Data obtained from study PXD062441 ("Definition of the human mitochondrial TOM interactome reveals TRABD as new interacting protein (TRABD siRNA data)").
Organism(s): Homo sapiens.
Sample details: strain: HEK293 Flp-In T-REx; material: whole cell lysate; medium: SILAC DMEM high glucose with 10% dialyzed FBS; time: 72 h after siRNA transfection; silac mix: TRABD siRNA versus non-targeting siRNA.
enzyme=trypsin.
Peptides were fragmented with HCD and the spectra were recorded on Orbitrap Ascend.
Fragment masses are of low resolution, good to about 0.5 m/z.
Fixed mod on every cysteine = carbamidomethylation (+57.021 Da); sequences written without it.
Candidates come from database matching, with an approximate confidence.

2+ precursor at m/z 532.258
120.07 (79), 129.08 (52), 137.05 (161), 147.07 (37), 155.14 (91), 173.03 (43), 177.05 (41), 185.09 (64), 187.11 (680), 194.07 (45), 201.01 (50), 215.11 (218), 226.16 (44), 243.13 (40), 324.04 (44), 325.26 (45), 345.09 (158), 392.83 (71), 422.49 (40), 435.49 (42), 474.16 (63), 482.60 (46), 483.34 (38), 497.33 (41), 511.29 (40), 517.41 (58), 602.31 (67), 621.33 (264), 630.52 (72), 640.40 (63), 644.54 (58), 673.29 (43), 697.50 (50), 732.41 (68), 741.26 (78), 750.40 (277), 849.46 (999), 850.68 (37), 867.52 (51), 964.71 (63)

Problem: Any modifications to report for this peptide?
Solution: Yes. The peptide carries the following: a heavy SILAC label on R8.

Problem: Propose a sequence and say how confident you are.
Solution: TIVEFECR(+10), probability 99%

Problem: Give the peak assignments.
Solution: F immonium = 120.07 | y1 = 185.09 | a2 = 187.11 | b2 = 215.11 | y2 = 345.09 | y3 = 474.16 | y4 = 621.33 | y5 = 750.40 | y6 = 849.46